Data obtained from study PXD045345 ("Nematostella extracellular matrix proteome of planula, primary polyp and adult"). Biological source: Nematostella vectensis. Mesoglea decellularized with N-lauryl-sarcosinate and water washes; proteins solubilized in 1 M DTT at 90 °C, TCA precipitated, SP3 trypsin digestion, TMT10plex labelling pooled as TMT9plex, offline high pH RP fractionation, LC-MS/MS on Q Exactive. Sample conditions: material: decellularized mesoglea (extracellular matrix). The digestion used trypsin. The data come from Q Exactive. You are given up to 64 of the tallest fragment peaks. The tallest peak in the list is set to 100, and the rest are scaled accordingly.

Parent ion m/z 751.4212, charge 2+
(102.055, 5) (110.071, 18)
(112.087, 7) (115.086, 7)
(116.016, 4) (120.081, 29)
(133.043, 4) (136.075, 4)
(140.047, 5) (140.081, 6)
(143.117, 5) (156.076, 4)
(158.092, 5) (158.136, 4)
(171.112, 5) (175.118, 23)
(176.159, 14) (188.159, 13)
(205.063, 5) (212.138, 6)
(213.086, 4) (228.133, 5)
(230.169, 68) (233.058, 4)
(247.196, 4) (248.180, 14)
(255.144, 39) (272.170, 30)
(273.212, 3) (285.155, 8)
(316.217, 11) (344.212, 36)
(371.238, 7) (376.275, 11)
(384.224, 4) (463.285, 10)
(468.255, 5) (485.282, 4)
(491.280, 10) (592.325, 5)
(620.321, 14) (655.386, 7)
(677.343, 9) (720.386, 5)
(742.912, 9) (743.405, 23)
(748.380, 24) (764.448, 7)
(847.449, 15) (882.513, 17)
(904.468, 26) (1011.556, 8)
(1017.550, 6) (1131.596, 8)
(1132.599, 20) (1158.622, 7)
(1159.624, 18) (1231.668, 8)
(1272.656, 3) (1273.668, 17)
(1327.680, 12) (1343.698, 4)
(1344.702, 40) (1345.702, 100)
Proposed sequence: (tmt)-NFEGAVGINVPR, high, 99%
Chemical formula: C64[13C]4H109N18[15N]O19; Calculated monoisotopic mass: 1500.8252 Da; Error: +1.8 ppm; Share of listed intensity explained: 54%; Backbone bonds with an ion: 11 of 11; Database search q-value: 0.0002; Species: Nematostella vectensis; Measured neutral mass: 1500.828 Da; Residues the ladder does not order: none
Assigned peaks:
(102.055, 5) [imm(E)] (110.071, 18) [unassigned]
(112.087, 7) [imm(R-NH3)] (115.086, 7) [unassigned]
(116.016, 4) [unassigned] (120.081, 29) [imm(F)]
(133.043, 4) [unassigned] (136.075, 4) [unassigned]
(140.047, 5) [unassigned] (140.081, 6) [unassigned]
(143.117, 5) [int. AV-CO] (156.076, 4) [unassigned]
(158.092, 5) [y1-NH3] (158.136, 4) [unassigned]
(171.112, 5) [int. AV] (175.118, 23) [y1]
(176.159, 14) [unassigned] (188.159, 13) [unassigned]
(205.063, 5) [unassigned] (212.138, 6) [unassigned]
(213.086, 4) [unassigned] (228.133, 5) [int. IN]
(230.169, 68) [intact tag] (233.058, 4) [unassigned]
(247.196, 4) [unassigned] (248.180, 14) [unassigned]
(255.144, 39) [y2-NH3] (272.170, 30) [y2]
(273.212, 3) [unassigned] (285.155, 8) [int. GIN]
(316.217, 11) [a1] (344.212, 36) [b1]
(371.238, 7) [y3] (376.275, 11) [unassigned]
(384.224, 4) [int. VGIN] (463.285, 10) [a2]
(468.255, 5) [y4-NH3] (485.282, 4) [y4]
(491.280, 10) [b2] (592.325, 5) [a3]
(620.321, 14) [b3] (655.386, 7) [y6]
(677.343, 9) [b4] (720.386, 5) [a5]
(742.912, 9) [unassigned] (743.405, 23) [unassigned]
(748.380, 24) [b5] (764.448, 7) [unassigned]
(847.449, 15) [b6] (882.513, 17) [y9]
(904.468, 26) [b7] (1011.556, 8) [y10]
(1017.550, 6) [b8] (1131.596, 8) [b9]
(1132.599, 20) [unassigned] (1158.622, 7) [y11]
(1159.624, 18) [unassigned] (1231.668, 8) [unassigned]
(1272.656, 3) [unassigned] (1273.668, 17) [unassigned]
(1327.680, 12) [unassigned] (1343.698, 4) [unassigned]
(1344.702, 40) [unassigned] (1345.702, 100) [unassigned]